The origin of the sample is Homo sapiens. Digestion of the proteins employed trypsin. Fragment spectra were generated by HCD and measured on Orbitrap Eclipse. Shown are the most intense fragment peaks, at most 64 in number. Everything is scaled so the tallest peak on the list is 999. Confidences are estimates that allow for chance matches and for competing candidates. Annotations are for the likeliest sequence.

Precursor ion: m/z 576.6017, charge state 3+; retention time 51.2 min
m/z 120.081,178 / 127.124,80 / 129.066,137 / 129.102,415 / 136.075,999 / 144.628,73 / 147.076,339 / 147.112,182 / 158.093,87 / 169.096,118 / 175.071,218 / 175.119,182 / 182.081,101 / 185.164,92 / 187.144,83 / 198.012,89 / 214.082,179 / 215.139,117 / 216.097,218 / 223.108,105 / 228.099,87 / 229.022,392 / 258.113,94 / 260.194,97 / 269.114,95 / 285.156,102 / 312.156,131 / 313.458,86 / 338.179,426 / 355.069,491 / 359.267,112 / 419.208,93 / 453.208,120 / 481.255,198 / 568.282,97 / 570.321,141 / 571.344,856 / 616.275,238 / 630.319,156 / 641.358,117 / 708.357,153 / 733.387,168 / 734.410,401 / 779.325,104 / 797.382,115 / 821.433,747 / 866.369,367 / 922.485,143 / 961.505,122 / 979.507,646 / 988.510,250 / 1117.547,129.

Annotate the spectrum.
mz,ion
136.08,Y immonium
158.09,y1-NH3
175.12,y1
338.18,y2
453.21,y3
570.32,b5
616.28,y4
733.39,b6
779.33,y5
866.37,y6

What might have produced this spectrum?
KIAEQYESYYDYR
Reliability: secure, 99%
Likely also present: SSGTSYPDVLK, charge 2, m/z 577.29; its peaks: y1 147.11, b2 175.07, y3 359.27, y5 571.34, y6 734.41, y7 821.43, y8 922.49, y9 979.51